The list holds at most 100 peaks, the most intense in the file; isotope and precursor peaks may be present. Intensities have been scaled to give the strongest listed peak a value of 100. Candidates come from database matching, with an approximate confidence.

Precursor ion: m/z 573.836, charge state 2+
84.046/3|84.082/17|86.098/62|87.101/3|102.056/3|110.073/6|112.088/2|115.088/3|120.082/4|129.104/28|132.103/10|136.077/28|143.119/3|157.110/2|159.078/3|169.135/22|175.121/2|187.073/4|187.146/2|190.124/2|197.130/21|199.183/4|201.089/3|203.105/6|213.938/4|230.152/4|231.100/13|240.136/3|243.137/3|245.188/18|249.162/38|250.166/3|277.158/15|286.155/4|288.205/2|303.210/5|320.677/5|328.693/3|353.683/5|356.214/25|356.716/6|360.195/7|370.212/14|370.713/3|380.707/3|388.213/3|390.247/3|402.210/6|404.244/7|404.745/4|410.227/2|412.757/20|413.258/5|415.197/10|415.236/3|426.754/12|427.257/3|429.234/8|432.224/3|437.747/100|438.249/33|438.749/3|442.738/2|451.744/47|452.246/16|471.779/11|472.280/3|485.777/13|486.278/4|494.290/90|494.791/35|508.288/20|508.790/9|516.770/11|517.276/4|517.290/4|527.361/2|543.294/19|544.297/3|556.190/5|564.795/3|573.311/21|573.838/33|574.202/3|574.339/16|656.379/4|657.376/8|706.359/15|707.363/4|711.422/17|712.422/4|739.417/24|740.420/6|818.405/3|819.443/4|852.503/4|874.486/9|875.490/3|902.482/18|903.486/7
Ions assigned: 132.103 -> y1, 245.188 -> y2, 286.155 -> b2, 415.197 -> b3, 543.294 -> b4, 320.677 -> b5^2, 739.417 -> b6, 370.212 -> b6^2, 902.482 -> b7, 451.744 -> b7^2, 508.288 -> b8^2, 390.247 -> y3-H2O, 442.738 -> b7-H2O^2, 711.422 -> a6, 874.486 -> a7, 573.838 -> prec^2, 360.195 -> int PVY, 84.046 -> imm E-H2O, 84.082 -> imm K-NH3, 86.098 -> imm L/I, 102.056 -> imm E, 112.088 -> imm R-NH3, 136.077 -> imm Y, 87.101 -> imm L/I 13C, 370.713 -> b6^2 13C, 452.246 -> b7^2 13C, 508.790 -> b8^2 13C, 544.297 -> b4 13C, 574.339 -> prec^2 13C, 712.422 -> a6 13C, 740.420 -> b6 13C, 875.490 -> a7 13C, 903.486 -> b7 13C
Match: REEKPVYIL, probability 0.99
Mods: none | Calculated monoisotopic mass: 1145.6445 Da | Cleavages seen: 7 of 8 | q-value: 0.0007 | Source protein: Cadherin-6 (CDH6, P55285) | Precursor neutral mass: 1145.657 Da

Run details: This sample is of Homo sapiens origin. Data were acquired on peptides that had not been treated with a protease. Run on Q Exactive HF, fragmented with HCD.